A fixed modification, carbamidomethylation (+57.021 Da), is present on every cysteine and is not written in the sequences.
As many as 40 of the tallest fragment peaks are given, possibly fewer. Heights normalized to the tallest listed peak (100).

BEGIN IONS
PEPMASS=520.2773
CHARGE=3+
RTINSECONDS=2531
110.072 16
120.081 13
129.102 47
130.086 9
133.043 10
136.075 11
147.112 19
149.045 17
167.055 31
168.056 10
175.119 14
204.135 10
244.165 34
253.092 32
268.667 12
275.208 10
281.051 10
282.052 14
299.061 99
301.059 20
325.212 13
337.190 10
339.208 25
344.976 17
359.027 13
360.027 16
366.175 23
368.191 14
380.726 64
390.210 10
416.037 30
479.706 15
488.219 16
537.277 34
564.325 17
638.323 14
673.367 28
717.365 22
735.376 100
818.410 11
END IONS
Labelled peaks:
175.119 → y(1) +R
390.210 → y(3) +SQ
537.277 → y(4) +F
638.323 → y(5) +T
735.376 → y(6) +P
368.191 → y(6)++
564.325 → b(5)
339.208 → b(6)++ +L
717.365 → y(6)-H2O
818.410 → y(7)-CH4SO
110.072 → imm(H)
120.081 → imm(F)
Possible identities: {"KAHNILM[Oxidation]PTFSQR": "99%"}
Chemical formula: C68H111N21O19S
Theoretical neutral mass: 1557.8086 Da
Matched intensity: 31%
Bonds covered: 7 of 12
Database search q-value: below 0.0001
Species: Bacillus atrophaeus
Neutral mass: 1557.810 Da

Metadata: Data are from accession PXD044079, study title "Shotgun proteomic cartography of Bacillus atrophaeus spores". Species: Bacillus atrophaeus ATCC 9372. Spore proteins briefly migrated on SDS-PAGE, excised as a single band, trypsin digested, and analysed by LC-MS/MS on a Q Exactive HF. Proteolysis was carried out with trypsin. The instrument in this experiment was Q Exactive HF.